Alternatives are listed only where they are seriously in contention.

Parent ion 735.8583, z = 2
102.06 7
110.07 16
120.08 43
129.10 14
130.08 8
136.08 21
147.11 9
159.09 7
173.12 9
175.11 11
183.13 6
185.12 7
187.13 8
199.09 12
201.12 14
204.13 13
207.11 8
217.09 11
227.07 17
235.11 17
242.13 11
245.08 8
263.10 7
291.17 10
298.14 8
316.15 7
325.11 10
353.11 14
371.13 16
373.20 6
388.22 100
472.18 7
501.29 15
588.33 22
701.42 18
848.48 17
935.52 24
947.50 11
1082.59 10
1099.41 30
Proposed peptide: EDGSFSFLSLPSGK - near certain
Mods: none
Formula: C66H99N15O23
Calculated mass: 1469.7038 Da
Intensity explained: 48%
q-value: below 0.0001
Protein: Prealbumin-like fold domain-containing protein (PM5, A0A8V0ZFY8)
Protein positions: 263-276
Taxon: Gallus gallus
Neutral mass: 1469.702 Da
Residues whose order the peaks leave open: E1-S4, S9-L10
Peaks accounted for: {"102.06": "a1", "120.08": "immonium F", "147.11": "y1", "204.13": "y2", "227.07": "b2-H2O", "291.17": "y3", "388.22": "y4", "588.33": "y6", "701.42": "y7", "848.48": "y8", "935.52": "y9", "1082.59": "y10"}

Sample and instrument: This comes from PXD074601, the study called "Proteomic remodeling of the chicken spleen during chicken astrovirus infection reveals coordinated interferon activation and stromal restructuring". Sample organism: Gallus gallus. Sample conditions: strain: specific-pathogen-free White Leghorn; material: spleen; time: 4 days post-infection. Digestion protease: trypsin. For these measurements the instrument was Q Exactive.